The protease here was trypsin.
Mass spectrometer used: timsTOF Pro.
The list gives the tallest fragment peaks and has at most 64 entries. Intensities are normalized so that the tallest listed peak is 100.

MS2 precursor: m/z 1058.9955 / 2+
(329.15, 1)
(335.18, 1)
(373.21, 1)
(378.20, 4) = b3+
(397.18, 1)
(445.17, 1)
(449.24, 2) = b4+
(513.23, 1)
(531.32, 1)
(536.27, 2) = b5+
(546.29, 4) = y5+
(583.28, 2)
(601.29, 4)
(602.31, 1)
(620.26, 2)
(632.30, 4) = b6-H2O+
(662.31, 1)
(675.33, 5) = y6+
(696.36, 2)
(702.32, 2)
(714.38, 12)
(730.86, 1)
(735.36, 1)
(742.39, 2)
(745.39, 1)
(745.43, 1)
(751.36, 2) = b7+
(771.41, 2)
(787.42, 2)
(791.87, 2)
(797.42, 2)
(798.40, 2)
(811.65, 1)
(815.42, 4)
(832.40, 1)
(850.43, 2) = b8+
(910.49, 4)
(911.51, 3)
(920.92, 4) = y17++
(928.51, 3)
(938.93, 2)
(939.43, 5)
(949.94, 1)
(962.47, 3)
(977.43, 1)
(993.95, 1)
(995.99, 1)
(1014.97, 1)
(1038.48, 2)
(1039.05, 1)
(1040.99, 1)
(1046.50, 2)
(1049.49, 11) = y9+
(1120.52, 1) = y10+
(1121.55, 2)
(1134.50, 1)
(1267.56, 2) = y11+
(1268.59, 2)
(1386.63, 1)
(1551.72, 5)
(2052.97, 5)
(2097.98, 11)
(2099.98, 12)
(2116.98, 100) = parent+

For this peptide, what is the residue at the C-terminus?
Lysine (K)

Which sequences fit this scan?
IYTASNTVM(+15.99)ASWTENGEVK [secure]

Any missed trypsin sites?
No site was missed.

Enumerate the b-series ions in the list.
b3, b4, b5, b7 and b8.

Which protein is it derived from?
DUF4198 domain-containing protein (CCNA_03157, A0A0H3CE32), residues 107 to 125.

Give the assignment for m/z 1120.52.
The signal at m/z 1120.52 is annotated y10+: the last 10 residues (ASWTENGEVK), charge 1+.